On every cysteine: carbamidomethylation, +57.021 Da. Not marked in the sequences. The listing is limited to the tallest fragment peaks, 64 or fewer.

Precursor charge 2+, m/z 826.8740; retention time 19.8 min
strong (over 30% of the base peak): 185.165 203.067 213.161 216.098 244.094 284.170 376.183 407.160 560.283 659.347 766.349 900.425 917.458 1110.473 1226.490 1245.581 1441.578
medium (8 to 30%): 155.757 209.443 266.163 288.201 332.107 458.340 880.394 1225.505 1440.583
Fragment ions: 185.17 = a2 | 213.16 = b2 | 376.18 = y3 | 766.35 = y6 | 880.39 = y7 | 1110.47 = y9 | 1225.51 = y10 | 1440.58 = y12 | 1441.58 = y12+i
Rank 1: VLNTDTENNEFNDK, 90%
Modified residues: none
Calculated monoisotopic mass: 1651.7326 Da
Matched intensity: 36%
Backbone bonds with an ion: 6 of 13
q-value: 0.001
Observed mass: 1651.733 Da
Specificity: one end was not made by the enzyme
Order not fixed by the main ion series: V1-L2, N3-T4, T6-E7, N9-F11, N12-K14

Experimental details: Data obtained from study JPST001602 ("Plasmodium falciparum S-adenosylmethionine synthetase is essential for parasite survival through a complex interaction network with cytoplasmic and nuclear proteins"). Conditions of this sample: organism: Plasmodium falciparum; strain: NF54; extract: streptavidin pull-down of biotinylated proteins; method: nanoLC-MS/MS Orbitrap Exploris 480 DDA positive mode. The proteins underwent trypsin digestion. Fragmentation mode: HCD.